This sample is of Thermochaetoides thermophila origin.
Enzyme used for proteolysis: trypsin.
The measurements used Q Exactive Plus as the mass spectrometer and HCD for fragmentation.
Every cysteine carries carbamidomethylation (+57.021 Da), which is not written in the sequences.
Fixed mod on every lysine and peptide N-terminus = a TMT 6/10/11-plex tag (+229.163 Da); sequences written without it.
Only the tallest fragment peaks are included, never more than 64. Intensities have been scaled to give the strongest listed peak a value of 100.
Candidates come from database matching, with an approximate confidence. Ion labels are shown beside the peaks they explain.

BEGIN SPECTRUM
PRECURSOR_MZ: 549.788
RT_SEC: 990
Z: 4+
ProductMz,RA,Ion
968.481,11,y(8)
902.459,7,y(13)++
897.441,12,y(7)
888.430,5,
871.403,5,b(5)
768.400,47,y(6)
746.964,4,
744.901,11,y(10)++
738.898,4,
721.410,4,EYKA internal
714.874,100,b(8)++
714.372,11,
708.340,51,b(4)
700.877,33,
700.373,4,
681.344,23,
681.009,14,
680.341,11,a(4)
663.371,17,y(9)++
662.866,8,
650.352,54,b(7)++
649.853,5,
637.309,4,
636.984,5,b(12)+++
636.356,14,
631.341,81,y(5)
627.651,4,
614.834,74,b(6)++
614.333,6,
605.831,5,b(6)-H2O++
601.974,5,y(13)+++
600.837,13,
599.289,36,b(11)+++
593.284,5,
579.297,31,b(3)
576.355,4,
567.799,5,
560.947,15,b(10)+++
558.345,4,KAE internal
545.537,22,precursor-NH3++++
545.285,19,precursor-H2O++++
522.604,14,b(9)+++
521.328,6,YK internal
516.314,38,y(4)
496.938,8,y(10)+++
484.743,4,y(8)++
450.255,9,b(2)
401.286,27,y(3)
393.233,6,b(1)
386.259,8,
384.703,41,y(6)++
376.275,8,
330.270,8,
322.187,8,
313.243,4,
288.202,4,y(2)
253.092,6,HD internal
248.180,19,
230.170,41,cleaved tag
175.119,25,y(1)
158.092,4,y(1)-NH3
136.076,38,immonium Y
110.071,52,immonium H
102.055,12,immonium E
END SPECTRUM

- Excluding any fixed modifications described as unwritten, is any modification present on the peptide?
  No, none.

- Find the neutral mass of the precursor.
  M = (m/z − 1.00728) × 4 = 2195.123 Da.

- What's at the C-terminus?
  The residue is arginine (R).

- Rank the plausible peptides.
  YGEEYKAEHDDLLR (secure, 99%)

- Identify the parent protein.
  Transketolase (CTHT_0066780, G0SGL7, Chaetomium thermophilum), residues 319 to 332.

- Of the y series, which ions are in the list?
  y1, y2, y3, y4, y5, y6, y7, y8, y9, y10 and y13.

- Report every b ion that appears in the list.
  b1, b2, b3, b4, b5, b6, b7, b8, b9, b10, b11 and b12.

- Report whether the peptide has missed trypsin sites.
  Missed cleavages: 1; C-terminal to K6.